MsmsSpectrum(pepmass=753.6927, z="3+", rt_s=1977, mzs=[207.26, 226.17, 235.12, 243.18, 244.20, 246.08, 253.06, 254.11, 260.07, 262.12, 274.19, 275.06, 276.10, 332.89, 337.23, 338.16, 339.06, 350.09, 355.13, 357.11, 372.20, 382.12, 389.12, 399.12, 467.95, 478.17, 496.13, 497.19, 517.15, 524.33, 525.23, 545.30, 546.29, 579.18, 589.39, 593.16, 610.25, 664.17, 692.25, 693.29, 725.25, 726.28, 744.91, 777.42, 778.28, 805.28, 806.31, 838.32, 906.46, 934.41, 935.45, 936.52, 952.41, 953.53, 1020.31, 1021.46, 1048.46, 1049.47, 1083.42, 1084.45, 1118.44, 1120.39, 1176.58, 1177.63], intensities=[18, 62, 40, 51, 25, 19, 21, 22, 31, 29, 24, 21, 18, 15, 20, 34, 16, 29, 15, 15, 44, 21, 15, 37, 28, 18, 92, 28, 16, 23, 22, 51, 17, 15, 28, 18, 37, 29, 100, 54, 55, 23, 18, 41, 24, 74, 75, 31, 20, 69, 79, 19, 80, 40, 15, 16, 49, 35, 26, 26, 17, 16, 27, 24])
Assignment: RPQYFIENQMNIDNPHDK - 0.99
Chemical formula: C98H147N29O31S
Error: +1.1 ppm
Intensity explained: 54%
Bond coverage: 15 of 17
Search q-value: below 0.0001
Source protein: Cyclic-di-AMP phosphodiesterase PgpH (pgpH, P46344)
Taxon: Bacillus subtilis
Precursor neutral mass: 2258.056 Da
Interpreted peaks:
* 226.17 = a_2
* 254.11 = b_2
* 262.12 = y_2
* 382.12 = b_3
* 399.12 = y_3
* 478.17 = y_4-H2O
* 496.13 = y_4
* 497.19 = y_4 13C
* 545.30 = b_4
* 546.29 = b_4 13C
* 593.16 = y_5-NH3
* 610.25 = y_5
* 692.25 = b_5
* 693.29 = b_5 13C
* 725.25 = y_6
* 726.28 = y_6 13C
* 805.28 = b_6
* 838.32 = y_7
* 906.46 = a_7
* 934.41 = b_7
* 952.41 = y_8
* 953.53 = y_8 13C
* 1048.46 = b_8
* 1049.47 = b_8 13C
* 1083.42 = y_9
* 1176.58 = b_9
* 1177.63 = b_9 13C

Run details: The sample comes from Bacillus subtilis subsp. subtilis NCIB 3610 = ATCC 6051 = DSM 10. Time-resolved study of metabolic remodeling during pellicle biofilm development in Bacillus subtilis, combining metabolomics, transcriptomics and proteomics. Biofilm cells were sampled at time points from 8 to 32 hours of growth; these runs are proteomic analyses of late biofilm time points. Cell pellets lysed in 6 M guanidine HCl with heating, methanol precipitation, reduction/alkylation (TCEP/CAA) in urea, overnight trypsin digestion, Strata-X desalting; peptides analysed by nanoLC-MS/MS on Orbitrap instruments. The sample: strain: NCIB 3610; material: pellicle biofilm cells; time: 28 h. Digestion protease: trypsin. The technique used to fragment the peptides was HCD. Fragment m/z values are accurate only to about 0.5.